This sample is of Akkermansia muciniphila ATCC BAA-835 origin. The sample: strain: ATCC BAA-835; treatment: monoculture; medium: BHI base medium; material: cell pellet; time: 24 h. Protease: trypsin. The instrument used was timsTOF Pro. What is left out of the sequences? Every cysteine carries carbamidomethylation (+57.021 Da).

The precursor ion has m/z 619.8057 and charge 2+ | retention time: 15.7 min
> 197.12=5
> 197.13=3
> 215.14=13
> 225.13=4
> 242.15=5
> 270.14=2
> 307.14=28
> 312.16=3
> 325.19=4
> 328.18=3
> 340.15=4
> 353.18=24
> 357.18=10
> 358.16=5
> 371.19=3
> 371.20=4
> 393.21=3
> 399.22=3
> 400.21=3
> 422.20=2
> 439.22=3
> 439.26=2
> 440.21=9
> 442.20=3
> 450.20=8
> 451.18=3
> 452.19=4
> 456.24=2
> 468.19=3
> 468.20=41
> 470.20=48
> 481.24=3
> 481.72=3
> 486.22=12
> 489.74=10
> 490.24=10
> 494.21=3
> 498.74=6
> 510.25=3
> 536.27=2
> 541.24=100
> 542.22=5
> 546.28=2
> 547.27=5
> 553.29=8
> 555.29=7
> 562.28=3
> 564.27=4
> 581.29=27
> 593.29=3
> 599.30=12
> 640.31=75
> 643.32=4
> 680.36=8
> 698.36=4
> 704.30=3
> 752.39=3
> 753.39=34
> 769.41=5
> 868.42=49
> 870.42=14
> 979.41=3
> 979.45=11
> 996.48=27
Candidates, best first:
1. ELQDLVAYCK [99%]
PTMs: only the fixed ones
Chemical formula: C54H87N13O18S
Bond coverage: 8 of 9
Source protein: beta-N-acetylhexosaminidase (Amuc_1032, B2UQX3)
Location: 191-200
Organism: Akkermansia muciniphila
Neutral mass: 1237.597 Da
Order not fixed by the main ion series: C9-K10
Identified fragments:
215.14	a2
225.13	b2-H2O
307.14	y2
328.18	int(DLV)
353.18	b3-H2O
371.19	b3
399.22	int(DLVA)
456.24	int(QDLV)
468.20	b4-H2O
470.20	y3
486.22	b4
489.74	y8-H2O++
490.24	y8-H2O++ M+1
498.74	y8++
541.24	y4
546.28	y9-H2O++
555.29	y9++
581.29	b5-H2O
599.30	b5
640.31	y5
680.36	b6-H2O
698.36	b6
753.39	y6
769.41	b7
868.42	y7
979.45	y8-NH3
996.48	y8